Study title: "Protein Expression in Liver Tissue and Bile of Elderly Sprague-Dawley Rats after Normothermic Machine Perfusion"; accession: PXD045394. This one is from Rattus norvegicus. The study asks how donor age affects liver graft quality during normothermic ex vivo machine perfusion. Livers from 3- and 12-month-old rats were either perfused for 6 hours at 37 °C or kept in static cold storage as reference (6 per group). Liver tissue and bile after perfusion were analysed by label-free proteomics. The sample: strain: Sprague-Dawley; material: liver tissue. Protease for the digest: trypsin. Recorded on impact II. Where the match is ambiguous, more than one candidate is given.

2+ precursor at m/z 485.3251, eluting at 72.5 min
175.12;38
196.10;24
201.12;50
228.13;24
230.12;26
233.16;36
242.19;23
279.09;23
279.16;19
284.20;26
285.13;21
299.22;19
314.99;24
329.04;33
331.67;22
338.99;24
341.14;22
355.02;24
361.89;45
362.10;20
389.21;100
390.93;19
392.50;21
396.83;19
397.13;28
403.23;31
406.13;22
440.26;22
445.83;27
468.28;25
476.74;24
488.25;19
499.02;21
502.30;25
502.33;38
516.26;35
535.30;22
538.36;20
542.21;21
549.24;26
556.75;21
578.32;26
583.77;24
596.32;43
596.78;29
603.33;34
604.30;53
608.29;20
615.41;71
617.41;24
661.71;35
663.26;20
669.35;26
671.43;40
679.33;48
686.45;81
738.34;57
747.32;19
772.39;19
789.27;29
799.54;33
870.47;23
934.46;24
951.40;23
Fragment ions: 175.12 y1, 284.20 b3, 502.33 y4, 615.41 y5, 686.45 y6, 799.54 y7
Sequences that fit:
#1 VALALTLLR - 85%
Modifications: none
Elemental formula: C45H84N12O11
Calculated mass: 968.6383 Da
Error: -2.7 ppm
Share of listed intensity explained: 15%
Observed mass: 968.636 Da
Order not fixed by the main ion series: V1-A2, T6-L8